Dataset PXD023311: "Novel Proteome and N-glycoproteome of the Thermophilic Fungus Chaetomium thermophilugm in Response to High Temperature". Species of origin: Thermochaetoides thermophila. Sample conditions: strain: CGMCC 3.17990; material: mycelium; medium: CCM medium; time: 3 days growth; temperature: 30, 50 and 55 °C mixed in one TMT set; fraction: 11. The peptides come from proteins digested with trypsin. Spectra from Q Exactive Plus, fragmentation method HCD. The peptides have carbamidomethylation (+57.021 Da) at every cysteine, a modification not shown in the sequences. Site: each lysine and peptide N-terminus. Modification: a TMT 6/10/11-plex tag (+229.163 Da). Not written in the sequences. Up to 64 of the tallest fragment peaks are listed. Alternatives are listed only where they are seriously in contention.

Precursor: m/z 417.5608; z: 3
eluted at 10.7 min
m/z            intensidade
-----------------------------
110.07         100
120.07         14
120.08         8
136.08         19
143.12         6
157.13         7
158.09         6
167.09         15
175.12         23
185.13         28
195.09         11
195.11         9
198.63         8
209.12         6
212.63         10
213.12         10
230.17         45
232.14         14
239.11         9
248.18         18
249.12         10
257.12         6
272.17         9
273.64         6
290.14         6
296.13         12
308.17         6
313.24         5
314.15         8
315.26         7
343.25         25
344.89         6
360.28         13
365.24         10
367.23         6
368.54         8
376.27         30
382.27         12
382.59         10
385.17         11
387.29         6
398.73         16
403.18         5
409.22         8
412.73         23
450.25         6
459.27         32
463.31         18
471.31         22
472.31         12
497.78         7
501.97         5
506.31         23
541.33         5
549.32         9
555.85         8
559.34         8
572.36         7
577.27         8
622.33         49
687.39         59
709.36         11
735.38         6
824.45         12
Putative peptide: LQTDHIGHT (prob. 0.99)
Mods: only the fixed ones
Monoisotopic mass: 1249.6618 Da
Precursor mass error: -1.0 ppm
Explained intensity: 40%
Bonds covered: 8 of 8
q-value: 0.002
Source protein: Putative guanine nucleotide-binding protein (CTHT_0047160, G0S9U0)
Observed mass: 1249.661 Da
Specificity: one end was not made by the enzyme
Residues the ladder does not order: none
Labelled peaks: 120.07 y1, 257.12 y2, 314.15 y3, 343.25 b1, 471.31 b2, 572.36 b3, 687.39 b4, 824.45 b5, 412.73 b5++, 497.78 b7++, 239.11 y2-H2O, 296.13 y3-H2O, 409.22 y4-H2O, 273.64 y5-H2O++, 315.26 a1, 308.17 internal HIG, 110.07 imm H, 230.17 whole tag